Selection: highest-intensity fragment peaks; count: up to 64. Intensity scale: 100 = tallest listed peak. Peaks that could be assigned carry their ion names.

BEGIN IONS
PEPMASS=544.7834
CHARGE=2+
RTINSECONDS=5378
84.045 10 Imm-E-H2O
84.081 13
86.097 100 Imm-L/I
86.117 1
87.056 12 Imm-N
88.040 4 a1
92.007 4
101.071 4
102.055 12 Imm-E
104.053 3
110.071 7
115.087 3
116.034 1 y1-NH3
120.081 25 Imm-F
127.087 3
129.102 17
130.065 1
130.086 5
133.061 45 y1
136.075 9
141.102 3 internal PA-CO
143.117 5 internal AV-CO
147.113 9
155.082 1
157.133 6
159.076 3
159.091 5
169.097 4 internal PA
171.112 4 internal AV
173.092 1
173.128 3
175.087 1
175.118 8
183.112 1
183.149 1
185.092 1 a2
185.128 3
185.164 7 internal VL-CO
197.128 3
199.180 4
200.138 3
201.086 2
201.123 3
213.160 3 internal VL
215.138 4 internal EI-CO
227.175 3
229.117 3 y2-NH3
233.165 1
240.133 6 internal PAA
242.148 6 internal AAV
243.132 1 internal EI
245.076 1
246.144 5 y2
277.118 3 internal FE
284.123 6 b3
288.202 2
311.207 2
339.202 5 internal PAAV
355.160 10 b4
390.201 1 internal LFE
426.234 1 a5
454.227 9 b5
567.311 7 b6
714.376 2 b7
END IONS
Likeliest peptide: DPAAVLFEIN
Certainty: 0.99
Modifications: none; Formula: C50H77N11O16; Calculated mass: 1087.5550 Da; Precursor mass error: -2.5 ppm; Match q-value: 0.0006; Organism: Phaeocystis antarctica; Cleavage: one end was not made by the enzyme; Residues whose order the peaks leave open: D1-A3

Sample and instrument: Species sampled: Phaeocystis antarctica. The protease used was trypsin. Spectrometer: Q Exactive.